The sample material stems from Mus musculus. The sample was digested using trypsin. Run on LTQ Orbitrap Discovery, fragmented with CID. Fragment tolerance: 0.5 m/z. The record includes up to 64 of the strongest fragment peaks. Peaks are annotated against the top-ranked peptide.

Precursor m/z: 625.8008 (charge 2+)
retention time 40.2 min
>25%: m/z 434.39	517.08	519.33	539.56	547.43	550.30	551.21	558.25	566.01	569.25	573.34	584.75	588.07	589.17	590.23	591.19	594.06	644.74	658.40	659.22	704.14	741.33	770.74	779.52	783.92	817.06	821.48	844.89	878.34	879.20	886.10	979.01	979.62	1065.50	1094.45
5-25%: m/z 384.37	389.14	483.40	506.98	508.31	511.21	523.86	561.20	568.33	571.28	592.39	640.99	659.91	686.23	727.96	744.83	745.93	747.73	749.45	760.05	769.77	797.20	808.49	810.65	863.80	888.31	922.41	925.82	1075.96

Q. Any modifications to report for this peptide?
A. Yes. What should be reported: carbamidomethylation on the N-terminus, oxidation on M4 and carbamidomethylation on C8.

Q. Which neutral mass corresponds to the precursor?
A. Using (m/z − 1.00728) × 2, the mass is 1249.587 Da.

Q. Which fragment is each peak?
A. 434.39 -> y3, 547.43 -> y4, 686.23 -> b6-18, 704.14 -> b6, 922.41 -> y7, 979.62 -> y8, 1094.45 -> y9

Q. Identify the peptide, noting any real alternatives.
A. [Carbamidomethyl]-VDGM[Oxidation]DILC[Carbamidomethyl]VR - 85%

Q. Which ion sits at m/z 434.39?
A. Peak at m/z 434.39, assigned y3: the last 3 residues (CVR), charge 1+.

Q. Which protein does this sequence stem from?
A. Pyruvate dehydrogenase E1 component subunit alpha, somatic form, mitochondrial (Pdha1, P35486), residues 254 to 263.

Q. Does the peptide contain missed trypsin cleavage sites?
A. Count: 0.

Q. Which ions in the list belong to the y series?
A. y3, y4, y7, y8 and y9.